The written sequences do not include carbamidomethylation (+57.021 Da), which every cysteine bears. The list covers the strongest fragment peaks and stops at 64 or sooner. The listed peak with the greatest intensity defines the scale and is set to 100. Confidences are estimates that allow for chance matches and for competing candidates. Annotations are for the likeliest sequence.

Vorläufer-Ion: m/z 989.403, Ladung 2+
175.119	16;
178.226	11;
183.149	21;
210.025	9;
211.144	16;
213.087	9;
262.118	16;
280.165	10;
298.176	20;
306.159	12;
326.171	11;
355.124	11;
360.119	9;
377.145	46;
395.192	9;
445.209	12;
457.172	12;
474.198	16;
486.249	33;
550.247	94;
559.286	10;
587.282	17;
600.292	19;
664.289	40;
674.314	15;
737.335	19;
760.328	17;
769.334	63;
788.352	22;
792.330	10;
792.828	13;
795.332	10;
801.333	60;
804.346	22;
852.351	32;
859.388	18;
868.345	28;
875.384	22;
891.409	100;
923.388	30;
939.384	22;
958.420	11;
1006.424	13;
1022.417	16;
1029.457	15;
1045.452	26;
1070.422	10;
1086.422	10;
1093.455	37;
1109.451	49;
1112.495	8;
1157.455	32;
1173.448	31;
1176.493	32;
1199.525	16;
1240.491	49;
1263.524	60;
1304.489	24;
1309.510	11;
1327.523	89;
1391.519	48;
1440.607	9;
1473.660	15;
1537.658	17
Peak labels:
- y1, 175.119
- b2, 262.118
- int PLS-18, 280.165
- int PLS, 298.176
- y2, 306.159
- int DPL, 326.171
- b3-17, 360.119
- b3, 377.145
- b4-17, 457.172
- b4, 474.198
- y4-64, 486.249
- y4, 550.247
- a5, 559.286
- b5, 587.282
- y5-64, 600.292
- y5, 664.289
- b6, 674.314
- y14-64^2, 769.334
- y7-64, 788.352
- y14-18^2, 792.330
- y14-18^2 13C, 792.828
- y6, 795.332
- y14^2, 801.333
- y7, 852.351
- y8-64, 859.388
- y8, 923.388
- y9-64, 1022.417
- y9, 1086.422
- y10-64, 1109.451
- y10, 1173.448
- y11-64, 1240.491
- y11, 1304.489
- y12-64, 1327.523
- y12, 1391.519
- y13-64, 1440.607
- y14-64, 1537.658
Peptide: FNDPLSMSM(diox)AGMNPM(ox)MR
Est. probability: 80%
Could also be: FNDPLSMSM(diox)AGMNPMM(ox)R [10%]
Measured neutral mass: 1976.791 Da

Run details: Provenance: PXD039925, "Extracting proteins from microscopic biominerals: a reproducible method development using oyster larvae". The sample analysed here came from Magallana hongkongensis. Recorded for this sample: material: larval shell; time: larva. Proteolytic enzyme: trypsin. Tandem mass spectra were obtained on Orbitrap Fusion Lumos by means of HCD fragmentation.